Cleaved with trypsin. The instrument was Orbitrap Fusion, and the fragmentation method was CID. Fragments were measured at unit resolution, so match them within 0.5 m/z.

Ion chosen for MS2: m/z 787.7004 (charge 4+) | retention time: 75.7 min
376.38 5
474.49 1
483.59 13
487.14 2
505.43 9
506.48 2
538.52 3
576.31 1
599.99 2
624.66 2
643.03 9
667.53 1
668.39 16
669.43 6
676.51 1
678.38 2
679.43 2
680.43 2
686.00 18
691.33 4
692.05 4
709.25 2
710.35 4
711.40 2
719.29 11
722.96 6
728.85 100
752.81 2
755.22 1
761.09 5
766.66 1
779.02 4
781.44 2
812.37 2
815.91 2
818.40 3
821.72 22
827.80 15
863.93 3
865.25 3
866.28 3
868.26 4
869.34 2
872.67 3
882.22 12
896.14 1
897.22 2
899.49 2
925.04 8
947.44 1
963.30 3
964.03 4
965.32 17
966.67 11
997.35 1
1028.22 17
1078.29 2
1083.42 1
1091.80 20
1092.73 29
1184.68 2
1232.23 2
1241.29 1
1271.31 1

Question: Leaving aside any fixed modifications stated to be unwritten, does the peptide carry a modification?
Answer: Yes; a TMT 6/10/11-plex tag on the N-terminus, a TMT 6/10/11-plex tag on K4, a TMT 6/10/11-plex tag on K5 and a TMT 6/10/11-plex tag on K20.

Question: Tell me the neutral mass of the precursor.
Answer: 3146.772 Da, calculated as (m/z − 1.00728) × 4.

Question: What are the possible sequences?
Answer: {"[TMT6plex]-SSEK[TMT6plex]K[TMT6plex]PLPGNAEEQPSLYEK[TMT6plex]": 0.99}

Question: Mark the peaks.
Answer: 483.59 y6++, 505.43 y2, 506.48 y2 isotope, 643.03 b12+++, 668.39 y3, 669.43 y3 isotope, 686.00 b13+++, 728.85 b14+++, 827.80 b17+++, 882.22 b18+++, 965.32 y6, 1028.22 b13++

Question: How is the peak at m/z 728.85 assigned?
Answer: The ion at m/z 728.85 is b14+++, corresponding to the first 14 residues (SSEKKPLPGNAEEQ), charge 3+.

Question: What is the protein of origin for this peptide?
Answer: Novel acetylcholine receptor chaperone (TMEM35A, Q53FP2), residues 139 to 158.

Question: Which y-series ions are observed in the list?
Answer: y2, y3 and y6.